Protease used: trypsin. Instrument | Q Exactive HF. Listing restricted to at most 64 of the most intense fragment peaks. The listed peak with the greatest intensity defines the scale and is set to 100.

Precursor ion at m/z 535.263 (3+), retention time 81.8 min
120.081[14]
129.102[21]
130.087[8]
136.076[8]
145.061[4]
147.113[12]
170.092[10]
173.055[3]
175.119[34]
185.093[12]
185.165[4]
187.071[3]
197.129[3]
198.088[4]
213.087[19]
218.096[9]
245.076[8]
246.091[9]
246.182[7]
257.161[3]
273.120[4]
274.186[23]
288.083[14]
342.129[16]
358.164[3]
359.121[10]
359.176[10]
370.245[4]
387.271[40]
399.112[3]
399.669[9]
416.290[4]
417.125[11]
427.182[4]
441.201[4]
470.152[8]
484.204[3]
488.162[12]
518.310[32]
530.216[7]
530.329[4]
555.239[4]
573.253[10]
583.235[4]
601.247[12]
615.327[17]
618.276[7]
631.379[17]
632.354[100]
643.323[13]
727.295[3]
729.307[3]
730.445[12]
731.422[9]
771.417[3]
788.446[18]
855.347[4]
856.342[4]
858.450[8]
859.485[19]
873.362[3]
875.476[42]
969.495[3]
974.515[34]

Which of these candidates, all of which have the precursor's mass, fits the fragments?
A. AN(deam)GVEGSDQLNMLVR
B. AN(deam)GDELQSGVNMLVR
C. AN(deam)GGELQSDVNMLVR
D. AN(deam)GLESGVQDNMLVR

Option B. The b and y ion matches total 6 for A, 14 for B, 8 for C and 8 for D.

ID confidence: 98%
Peaks accounted for: 145.06 is internal-SG, 173.06 is internal-N(deam)G, 175.12 is y1, 187.07 is b2, 218.10 is internal-NM-CO, 245.08 is internal-DE, 246.09 is internal-NM, 257.16 is y2-NH3, 273.12 is internal-QSG, 274.19 is y2, 288.08 is internal-N(deam)GD, 359.12 is b4, 359.18 is internal-NML, 370.25 is y3-NH3, 387.27 is y3, 417.13 is internal-N(deam)GDE, 470.15 is b5-H2O, 488.16 is b5, 518.31 is y4, 573.25 is a6, 583.24 is b6-H2O, 601.25 is b6, 615.33 is y5-NH3, 632.35 is y5, 729.31 is b7, 731.42 is y6, 771.42 is y7-NH3, 788.45 is y7, 855.35 is b9-H2O, 858.45 is y8-NH3, 873.36 is b9, 875.48 is y8